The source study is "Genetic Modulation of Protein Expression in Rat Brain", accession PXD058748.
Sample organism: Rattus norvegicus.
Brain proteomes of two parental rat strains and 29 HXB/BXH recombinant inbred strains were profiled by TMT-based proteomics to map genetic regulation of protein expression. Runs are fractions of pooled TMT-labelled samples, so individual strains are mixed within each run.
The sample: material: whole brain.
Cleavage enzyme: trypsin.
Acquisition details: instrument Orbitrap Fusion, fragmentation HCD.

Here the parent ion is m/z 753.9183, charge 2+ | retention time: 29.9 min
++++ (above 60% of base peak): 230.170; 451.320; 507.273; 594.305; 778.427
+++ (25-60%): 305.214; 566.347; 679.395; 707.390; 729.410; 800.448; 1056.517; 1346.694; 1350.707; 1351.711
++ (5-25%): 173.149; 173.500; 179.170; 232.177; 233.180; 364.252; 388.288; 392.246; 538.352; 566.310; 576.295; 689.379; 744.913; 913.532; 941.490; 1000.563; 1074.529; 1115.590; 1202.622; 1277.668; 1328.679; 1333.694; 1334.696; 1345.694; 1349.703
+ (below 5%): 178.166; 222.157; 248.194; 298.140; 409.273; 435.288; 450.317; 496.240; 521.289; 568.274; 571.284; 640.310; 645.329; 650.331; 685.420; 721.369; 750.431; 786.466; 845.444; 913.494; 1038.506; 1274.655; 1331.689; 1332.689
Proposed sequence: [TMTpro]-TDEATFSK[TMTpro]
Assignment confidence: 99%
PTMs: a TMTpro tag on the N-terminus and a TMTpro tag on K8
Precursor error: -0.1 ppm
Cleavages seen: 6 of 7
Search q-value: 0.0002
Observed mass: 1505.822 Da
Order not fixed by the main ion series: T1-D2
Labelled peaks: 451.320 -> y_1 | 538.352 -> y_2 | 685.420 -> y_3 | 786.466 -> y_4 | 521.289 -> b_2 | 650.331 -> b_3 | 721.369 -> b_4 | 1056.517 -> b_7 | 1038.506 -> b_7-H2O | 744.913 -> precursor-H2O++ | 305.214 -> intact tag